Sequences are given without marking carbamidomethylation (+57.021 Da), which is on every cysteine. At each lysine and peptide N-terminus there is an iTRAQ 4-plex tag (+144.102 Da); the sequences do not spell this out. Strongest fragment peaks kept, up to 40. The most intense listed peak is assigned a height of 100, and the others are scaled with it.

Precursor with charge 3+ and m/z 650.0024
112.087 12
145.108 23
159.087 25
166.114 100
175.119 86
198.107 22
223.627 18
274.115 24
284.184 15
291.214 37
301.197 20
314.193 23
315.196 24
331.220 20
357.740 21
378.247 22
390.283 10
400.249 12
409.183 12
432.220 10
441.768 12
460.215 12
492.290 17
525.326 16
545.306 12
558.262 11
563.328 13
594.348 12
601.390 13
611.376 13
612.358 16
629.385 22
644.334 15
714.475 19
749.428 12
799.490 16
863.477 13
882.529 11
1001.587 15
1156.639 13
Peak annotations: 175.119: y1 +R | 331.220: y2 +R | 166.114: y2++ | 223.627: y3++ +N[Deamidated] | 460.215: y7++ | 629.385: b4 | 315.196: b4++ | 799.490: b6 +IG | 400.249: b6++ | 314.193: y2-NH3 | 558.262: y4-NH3 | 525.326: b3-NH3 | 611.376: b4-H2O | 612.358: b4-NH3 | 882.529: b7-H2O | 441.768: b7-H2O++ | 601.390: a4 | 644.334: precursor-NH3+++ | 112.087: Imm-R-NH3 | 145.108: intact tag
Ranking:
- RLQSIGTENTEEN[Deamidated]RR [0.90]
Modified residues: deamidation on N13; Molecular formula: C75[13C]3H134N27[15N]O30; Monoisotopic mass: 1946.9892 Da; Explained intensity: 58%; Bonds covered: 6 of 14; Residues whose order the peaks leave open: R1-S4, I5-G6, T7-E8, N9-E12

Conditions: The material is from Mus musculus. Sample details: material: sperm; itraq mix: Cmtm4 knockout and wild type. Digestion was done with trypsin. Data acquired on Q Exactive.